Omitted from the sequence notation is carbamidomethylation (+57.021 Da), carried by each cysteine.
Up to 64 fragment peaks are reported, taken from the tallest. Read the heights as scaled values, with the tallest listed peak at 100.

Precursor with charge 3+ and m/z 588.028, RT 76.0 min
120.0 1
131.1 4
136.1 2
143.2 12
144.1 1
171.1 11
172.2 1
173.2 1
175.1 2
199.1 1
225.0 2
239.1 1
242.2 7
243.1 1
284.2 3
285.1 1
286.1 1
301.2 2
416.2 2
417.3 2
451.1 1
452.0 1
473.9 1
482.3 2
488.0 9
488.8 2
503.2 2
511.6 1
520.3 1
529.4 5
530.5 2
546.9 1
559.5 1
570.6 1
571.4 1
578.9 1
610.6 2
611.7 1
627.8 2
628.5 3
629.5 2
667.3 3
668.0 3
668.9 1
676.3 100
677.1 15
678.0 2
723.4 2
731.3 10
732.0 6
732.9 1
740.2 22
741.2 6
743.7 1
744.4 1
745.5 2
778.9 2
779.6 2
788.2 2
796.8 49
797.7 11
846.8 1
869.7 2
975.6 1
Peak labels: a2 = 143.2, b2 = 171.1, y1 = 175.1, b3 = 284.2, y12-H2O+++ or y12-NH3+++ = 488.0, y4 = 529.4, y4 iso1 = 530.5, y5 = 628.5, y11++ = 676.3, y12-H2O++ or y12-NH3++ = 731.3, y12++ = 740.2, y13++ = 796.8
Possible identities:
1. AVLQPLRDQLVLLQR (99%)
Modified residues: none | Cleavages seen: 6 of 14 | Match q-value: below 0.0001 | Measured neutral mass: 1761.062 Da | Stretches of unproven order: A1-V2, P5-L10, L12-Q14

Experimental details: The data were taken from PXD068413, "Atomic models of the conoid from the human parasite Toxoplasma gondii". The sample originates from Toxoplasma gondii. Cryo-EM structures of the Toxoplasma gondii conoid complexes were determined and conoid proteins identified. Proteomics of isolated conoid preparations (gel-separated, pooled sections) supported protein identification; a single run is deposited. The digest was prepared with trypsin. These spectra were measured on Orbitrap Eclipse. The fragment scans are low resolution (about ±0.5 m/z).